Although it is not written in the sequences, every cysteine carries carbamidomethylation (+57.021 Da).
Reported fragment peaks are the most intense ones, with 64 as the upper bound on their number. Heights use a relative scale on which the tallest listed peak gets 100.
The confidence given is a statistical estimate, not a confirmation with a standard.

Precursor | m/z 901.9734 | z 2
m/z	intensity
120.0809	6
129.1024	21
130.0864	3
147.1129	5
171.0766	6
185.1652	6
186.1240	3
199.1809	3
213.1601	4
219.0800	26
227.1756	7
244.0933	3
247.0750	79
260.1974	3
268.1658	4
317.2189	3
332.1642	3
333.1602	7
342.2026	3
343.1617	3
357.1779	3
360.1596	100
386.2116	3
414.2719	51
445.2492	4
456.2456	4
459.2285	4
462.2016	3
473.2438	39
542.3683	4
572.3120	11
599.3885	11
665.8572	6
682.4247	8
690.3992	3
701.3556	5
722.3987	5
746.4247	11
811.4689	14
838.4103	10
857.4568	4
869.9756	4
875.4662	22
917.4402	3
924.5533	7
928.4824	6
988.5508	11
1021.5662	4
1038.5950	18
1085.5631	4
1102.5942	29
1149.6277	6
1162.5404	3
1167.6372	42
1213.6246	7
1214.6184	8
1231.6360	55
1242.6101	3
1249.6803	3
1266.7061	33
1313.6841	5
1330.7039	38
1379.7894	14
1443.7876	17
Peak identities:
147.1129: y1
260.1974: y2
317.2189: y3
414.2719: y4
542.3683: y5
599.3885: y6
746.4247: y7
875.4662: y8
988.5508: y9
1102.5942: y10
1231.6360: y11
1330.7039: y12
665.8572: y12²⁺
1443.7876: y13
722.3987: y13²⁺
247.0750: b2
360.1596: b3
473.2438: b4
572.3120: b5
701.3556: b6
928.4824: b8
129.1024: y1-H2O
130.0864: y1-NH3
682.4247: y7-CH4SO
811.4689: y8-CH4SO
857.4568: y8-H2O
924.5533: y9-CH4SO
1038.5950: y10-CH4SO
1085.5631: y10-NH3
1167.6372: y11-CH4SO
1213.6246: y11-H2O
1214.6184: y11-NH3
1266.7061: y12-CH4SO
1313.6841: y12-NH3
1379.7894: y13-CH4SO
690.3992: y13-CH4SO²⁺
219.0800: a2
332.1642: a3
445.2492: a4
869.9756: p-CH4SO²⁺
185.1652: int(LV-CO)
186.1240: int(GK)
199.1809: int(LL-CO)
213.1601: int(LV)
227.1756: int(LL)
244.0933: int(EN)
268.1658: int(PGL)
333.1602: int(M(ox)GK)
342.2026: int(LVE)
343.1617: int(VEN)
357.1779: int(ENI)
456.2456: int(LVEN)
462.2016: int(EM(ox)GK)
Sequence: DMLLVENIEM(ox)GKPGLK 99%
Mods: oxidation on M10 | Molecular formula: C78H135N19O25S2 | Share of listed intensity explained: 94% | Observed mass: 1801.932 Da | Order taken from the database: D1-M2

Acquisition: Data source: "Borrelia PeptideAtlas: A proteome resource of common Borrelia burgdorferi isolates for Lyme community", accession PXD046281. Species: Borreliella burgdorferi. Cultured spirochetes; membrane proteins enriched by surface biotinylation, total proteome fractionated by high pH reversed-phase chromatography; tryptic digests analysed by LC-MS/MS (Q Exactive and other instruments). Sample conditions: run type: fraction series; strain: B31-5A4; extract: total proteome, high pH reversed-phase fractionation; fraction: fraction 2.